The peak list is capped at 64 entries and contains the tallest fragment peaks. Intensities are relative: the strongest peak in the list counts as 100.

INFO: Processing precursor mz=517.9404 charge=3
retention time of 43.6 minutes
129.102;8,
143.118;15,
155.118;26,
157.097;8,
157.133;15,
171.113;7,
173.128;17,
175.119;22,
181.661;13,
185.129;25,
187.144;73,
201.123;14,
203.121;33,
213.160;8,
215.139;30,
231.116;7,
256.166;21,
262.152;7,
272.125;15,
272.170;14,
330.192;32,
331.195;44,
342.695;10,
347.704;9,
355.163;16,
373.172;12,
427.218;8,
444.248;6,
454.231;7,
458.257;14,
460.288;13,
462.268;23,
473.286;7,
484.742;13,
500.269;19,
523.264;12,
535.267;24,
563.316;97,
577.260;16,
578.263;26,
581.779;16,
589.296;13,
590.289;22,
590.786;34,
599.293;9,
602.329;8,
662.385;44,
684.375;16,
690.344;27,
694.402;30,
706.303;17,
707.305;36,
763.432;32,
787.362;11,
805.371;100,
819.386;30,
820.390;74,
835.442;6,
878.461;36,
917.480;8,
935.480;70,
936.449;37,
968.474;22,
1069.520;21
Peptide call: IAAVQTGGC(cam)PHTAIR
Confidence in the match: high, 99%
Formula: C65H110N22O20S; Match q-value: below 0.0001; From protein: Urease accessory protein UreG (ureG, P9WFE3); Observed mass: 1550.799 Da
Fragment matches:
157.133 → a2
175.119 → y1
185.129 → b2
256.166 → b3
347.704 → y6^2+
460.288 → y4
484.742 → y9^2+
535.267 → y10^2+
590.289 → y11-H2O^2+
590.786 → y11-NH3^2+
599.293 → y11^2+
694.402 → y6
968.474 → y9
1069.520 → y10
Looks chimeric with: VGDTVTSLSR (2+), giving b2 157.097, y2 262.152, b3 272.125, b4 373.172, y4 462.268, y5 563.316, y6 662.385, y7 763.432, y8 878.461, y9 935.480

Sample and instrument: The biological material was derived from Mycobacterium tuberculosis H37Rv. The proteins had been digested by trypsin. Instrument | Orbitrap Eclipse.